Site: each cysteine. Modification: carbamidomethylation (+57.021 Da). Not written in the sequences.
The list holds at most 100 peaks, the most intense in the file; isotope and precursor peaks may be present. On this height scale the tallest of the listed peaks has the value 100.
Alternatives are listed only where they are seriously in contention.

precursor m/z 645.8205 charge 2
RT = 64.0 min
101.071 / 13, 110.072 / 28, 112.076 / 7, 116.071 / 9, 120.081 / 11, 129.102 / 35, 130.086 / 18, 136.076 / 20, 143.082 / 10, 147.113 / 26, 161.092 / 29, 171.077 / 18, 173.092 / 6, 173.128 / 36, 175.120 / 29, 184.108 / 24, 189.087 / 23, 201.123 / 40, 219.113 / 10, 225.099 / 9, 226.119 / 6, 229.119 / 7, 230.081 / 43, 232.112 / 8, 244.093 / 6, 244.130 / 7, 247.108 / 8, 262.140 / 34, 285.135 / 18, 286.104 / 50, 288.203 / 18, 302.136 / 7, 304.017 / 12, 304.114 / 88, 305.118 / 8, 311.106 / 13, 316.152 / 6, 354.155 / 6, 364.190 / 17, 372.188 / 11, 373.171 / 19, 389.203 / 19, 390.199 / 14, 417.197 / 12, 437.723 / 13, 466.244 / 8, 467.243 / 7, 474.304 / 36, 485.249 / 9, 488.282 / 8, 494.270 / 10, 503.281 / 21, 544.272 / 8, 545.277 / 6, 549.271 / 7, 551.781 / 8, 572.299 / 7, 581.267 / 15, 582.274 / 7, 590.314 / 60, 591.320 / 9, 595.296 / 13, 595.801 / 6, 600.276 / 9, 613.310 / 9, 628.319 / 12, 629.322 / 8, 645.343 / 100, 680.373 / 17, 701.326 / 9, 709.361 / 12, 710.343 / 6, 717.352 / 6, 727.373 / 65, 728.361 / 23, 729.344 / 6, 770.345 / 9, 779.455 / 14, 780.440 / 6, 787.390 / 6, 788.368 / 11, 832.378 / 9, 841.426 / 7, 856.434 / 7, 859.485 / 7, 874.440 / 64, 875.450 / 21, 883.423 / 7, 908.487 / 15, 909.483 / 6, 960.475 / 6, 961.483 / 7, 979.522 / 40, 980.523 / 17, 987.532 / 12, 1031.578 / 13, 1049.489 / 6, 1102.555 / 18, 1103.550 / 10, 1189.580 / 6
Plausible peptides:
  TSDIFHSLQDK [99%]
Modified residues: none | Theoretical neutral mass: 1289.6252 Da | Precursor error: +1.0 ppm | Share of listed intensity explained: 59% | Bonds covered: 10 of 10 | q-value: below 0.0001 | Measured neutral mass: 1289.626 Da | Residues whose order the peaks leave open: none
Interpreted peaks: y1+ 147.113, y2+ 262.140, y3+ 390.199, y4+ 503.281, y5+ 590.314, y6+ 727.373, y6++ 364.190, y7+ 874.440, y7++ 437.723, y8+ 987.532, y8++ 494.270, y9+ 1102.555, y9++ 551.781, y10+ 1189.580, y10++ 595.296, b2+ 189.087, b3+ 304.114, b4+ 417.197, b6+ 701.326, y1-H2O+ 129.102, y1-NH3+ 130.086, y2-H2O+ 244.130, y3-H2O+ 372.188, y3-NH3+ 373.171, y5-H2O+ 572.299, y6-H2O+ 709.361, y6-NH3+ 710.343, y7-H2O+ 856.434, b2-H2O+ 171.077, b3-H2O+ 286.104, b7-H2O+ 770.345, b8-H2O+ 883.423, a2+ 161.092, a4+ 389.203, int(SL-CO) 173.128, int(SL) 201.123, int(HS) 225.099, int(DI) 229.119, int(QD) 244.093, int(FH) 285.135, int(SDI) 316.152, int(HSLQ) 466.244, int(IFHS) 485.249, imm. Q 101.071, imm. H 110.072, imm. F 120.081, b3+ isotope 305.118, y5+ isotope 591.320, y10++ isotope 595.801, y7+ isotope 875.450, y9+ isotope 1103.550

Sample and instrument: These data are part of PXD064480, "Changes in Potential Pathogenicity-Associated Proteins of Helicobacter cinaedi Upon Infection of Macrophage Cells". The sample was prepared from Helicobacter cinaedi CCUG 18818 = ATCC BAA-847. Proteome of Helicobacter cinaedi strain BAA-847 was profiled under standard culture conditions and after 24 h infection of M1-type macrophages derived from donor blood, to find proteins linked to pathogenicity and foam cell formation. Sample conditions: strain: ATCC BAA-847. Cleaved with trypsin. Note that the instrument was Q Exactive HF.